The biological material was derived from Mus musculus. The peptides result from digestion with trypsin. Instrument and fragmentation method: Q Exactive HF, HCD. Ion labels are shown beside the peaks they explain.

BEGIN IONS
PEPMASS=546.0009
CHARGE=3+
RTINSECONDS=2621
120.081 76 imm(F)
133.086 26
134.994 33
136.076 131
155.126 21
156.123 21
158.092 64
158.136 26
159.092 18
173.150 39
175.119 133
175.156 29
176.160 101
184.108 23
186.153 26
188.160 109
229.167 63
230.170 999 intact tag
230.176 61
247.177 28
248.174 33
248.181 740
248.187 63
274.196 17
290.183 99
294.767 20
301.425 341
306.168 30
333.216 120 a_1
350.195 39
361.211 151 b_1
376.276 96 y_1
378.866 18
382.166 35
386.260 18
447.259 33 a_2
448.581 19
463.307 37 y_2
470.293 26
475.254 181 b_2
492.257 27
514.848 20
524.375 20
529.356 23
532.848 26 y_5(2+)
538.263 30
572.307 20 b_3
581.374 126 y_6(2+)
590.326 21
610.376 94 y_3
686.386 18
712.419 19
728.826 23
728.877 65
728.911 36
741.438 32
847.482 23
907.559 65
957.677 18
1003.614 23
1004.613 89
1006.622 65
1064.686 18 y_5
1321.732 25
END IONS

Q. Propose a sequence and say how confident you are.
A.
  [TMT6plex]-MNPPK[TMT6plex]FSK[TMT6plex]	secure, 99%

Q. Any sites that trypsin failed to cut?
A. The number of missed sites is 1: after K5.

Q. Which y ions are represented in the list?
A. y1, y2, y3, y5 and y6.

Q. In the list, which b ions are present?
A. b1, b2 and b3.